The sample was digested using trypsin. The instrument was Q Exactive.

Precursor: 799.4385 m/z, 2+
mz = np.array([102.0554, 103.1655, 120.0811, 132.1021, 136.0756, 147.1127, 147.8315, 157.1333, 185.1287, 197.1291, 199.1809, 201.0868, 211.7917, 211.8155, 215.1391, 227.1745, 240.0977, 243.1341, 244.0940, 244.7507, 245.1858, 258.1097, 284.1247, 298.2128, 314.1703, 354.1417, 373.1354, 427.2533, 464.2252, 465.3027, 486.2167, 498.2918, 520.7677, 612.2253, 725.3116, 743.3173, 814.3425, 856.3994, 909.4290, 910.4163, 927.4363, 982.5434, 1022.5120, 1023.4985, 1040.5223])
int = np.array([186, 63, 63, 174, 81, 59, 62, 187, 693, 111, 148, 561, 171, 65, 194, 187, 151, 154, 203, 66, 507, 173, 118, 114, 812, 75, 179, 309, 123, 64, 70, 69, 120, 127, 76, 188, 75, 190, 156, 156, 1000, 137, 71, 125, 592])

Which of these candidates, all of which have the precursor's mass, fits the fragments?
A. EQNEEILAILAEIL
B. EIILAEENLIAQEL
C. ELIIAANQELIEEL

Pick A, EQNEEILAILAEIL. b and y ions that find a matching peak: 7 for A, 2 for B and 2 for C.

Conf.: 0.99
Annotated peaks:
mz,ion
927.44,b8
314.17,internal LAE
185.13,internal LA
1040.52,b9
201.09,internal AE
245.19,y2
427.25,y4-H2O
244.09,internal NE
215.14,internal EI-CO
856.40,b7
743.32,b6
157.13,internal LA-CO
227.17,y2-H2O
102.06,a1
373.14,internal NEE
132.10,y1
258.11,b2
910.42,b8-NH3
909.43,b8-H2O
243.13,internal EI
240.10,b2-H2O
612.23,b5-H2O
1023.50,b9-NH3
298.21,internal ILA
725.31,b6-H2O
354.14,b3-H2O
1022.51,b9-H2O
486.22,internal NEEI